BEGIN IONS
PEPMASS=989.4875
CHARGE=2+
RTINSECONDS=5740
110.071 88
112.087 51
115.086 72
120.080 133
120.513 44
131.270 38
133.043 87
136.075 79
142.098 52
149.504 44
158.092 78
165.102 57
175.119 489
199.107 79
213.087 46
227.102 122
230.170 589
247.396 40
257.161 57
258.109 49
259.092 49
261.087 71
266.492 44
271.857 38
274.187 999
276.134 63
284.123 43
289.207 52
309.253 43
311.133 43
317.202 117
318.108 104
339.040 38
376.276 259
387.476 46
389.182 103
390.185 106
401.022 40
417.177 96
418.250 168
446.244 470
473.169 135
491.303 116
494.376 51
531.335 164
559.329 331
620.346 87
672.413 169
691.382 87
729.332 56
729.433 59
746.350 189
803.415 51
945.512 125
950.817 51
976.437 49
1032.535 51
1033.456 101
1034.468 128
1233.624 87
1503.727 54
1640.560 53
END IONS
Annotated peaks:
m/z 175.12: y1
m/z 274.19: y2
m/z 746.35: y6
m/z 1033.46: y9
m/z 317.20: b1
m/z 446.24: b2
m/z 559.33: b3
m/z 672.41: b4
m/z 729.43: b5
m/z 945.51: b7
m/z 1032.54: b8
m/z 158.09: y1-NH3
m/z 257.16: y2-NH3
m/z 289.21: a1
m/z 418.25: a2
m/z 531.34: a3
m/z 199.11: internal EP-CO
m/z 227.10: internal EP
m/z 473.17: internal PEMD
m/z 112.09: immonium R-NH3
m/z 230.17: whole tag
m/z 1034.47: y9 13C
Match: (tmt)-SELLGTDSAEPEMDVR
Estimated probability: 99%
Mods: a TMT 6/10/11-plex tag on the N-terminus
Calculated monoisotopic mass: 1976.9564 Da
Share of listed intensity explained: 63%
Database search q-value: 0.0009
Protein match: Vesicle transport protein USE1 (USE1, Q9NZ43)
Protein positions: 123-138
Protein's organism: Homo sapiens
Precursor neutral mass: 1976.960 Da
Residues whose order the peaks leave open: T6-D7, A9-E10, P11-D14

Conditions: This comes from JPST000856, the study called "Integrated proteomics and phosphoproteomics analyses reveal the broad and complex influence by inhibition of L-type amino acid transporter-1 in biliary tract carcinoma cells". Organism: Homo sapiens. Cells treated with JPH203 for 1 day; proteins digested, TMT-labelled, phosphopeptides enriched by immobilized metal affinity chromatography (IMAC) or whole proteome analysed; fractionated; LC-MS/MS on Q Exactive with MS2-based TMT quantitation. For digestion, trypsin was used. The mass spectrometer was Q Exactive.